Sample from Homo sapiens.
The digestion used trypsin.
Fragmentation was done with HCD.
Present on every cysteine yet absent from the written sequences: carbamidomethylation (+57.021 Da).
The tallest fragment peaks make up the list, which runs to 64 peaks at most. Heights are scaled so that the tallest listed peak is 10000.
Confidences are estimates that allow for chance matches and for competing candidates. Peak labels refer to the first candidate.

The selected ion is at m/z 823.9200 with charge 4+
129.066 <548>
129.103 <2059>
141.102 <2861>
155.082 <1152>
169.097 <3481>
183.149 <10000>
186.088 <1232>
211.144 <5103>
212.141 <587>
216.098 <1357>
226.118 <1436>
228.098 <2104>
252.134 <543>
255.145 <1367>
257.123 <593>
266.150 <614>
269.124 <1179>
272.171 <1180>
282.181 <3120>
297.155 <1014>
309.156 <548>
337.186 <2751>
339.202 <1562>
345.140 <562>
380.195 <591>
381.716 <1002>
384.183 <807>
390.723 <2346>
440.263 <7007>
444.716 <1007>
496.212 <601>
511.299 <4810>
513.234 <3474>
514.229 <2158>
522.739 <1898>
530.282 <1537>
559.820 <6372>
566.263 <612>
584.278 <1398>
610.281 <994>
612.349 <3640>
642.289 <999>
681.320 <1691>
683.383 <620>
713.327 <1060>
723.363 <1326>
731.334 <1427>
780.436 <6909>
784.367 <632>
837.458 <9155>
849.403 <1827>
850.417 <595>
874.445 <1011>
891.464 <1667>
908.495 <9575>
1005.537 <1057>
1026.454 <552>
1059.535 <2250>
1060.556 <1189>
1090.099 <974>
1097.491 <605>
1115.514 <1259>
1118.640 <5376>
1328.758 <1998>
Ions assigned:
272.171  y2
440.263  y4
511.299  y5
612.349  y6
683.383  y7
780.436  y8
390.723  y8 2+
837.458  y9
908.495  y10
1118.640  y12
559.820  y12 2+
1328.758  y14
1005.537  y21 2+
731.334  b9
1115.514  b14
255.145  y2-NH3
381.716  y8-H2O 2+
891.464  y10-NH3
228.098  b3-H2O
514.229  b6-H2O
642.289  b8-H2O
713.327  b9-H2O
1026.454  b13-H2O
1097.491  b14-H2O
129.066  AG internal
141.102  AP-CO internal
155.082  GP internal
169.097  AP internal
183.149  PL-CO internal
186.088  GQ internal
211.144  PL internal
216.098  SQ internal
226.118  GAP internal
257.123  QAG internal
266.150  PAP internal
282.181  PIA internal
297.155  GAPA internal
337.186  APAP internal
339.202  PIAG internal
Best hit: SSASQAGAAAGQGAPAPAPASQ[Deamidated]EPLPIAGPATAPAPR - high
Modified residues: deamidation on Q22 | Formula: C141H226N42O49 | Monoisotopic mass: 3291.6484 Da | Precursor mass error: +0.8 ppm | Bond coverage: 13 of 36 | Protein: Leucine-rich repeat and calponin homology domain-containing protein 4 (LRCH4, O75427) | Residues: 460-496 | Measured neutral mass: 3291.651 Da | Order taken from the database: S1-A9, A10-A14, P15-A16, P17-E23, P24-L25, P26-I27, P34-A35, P36-R37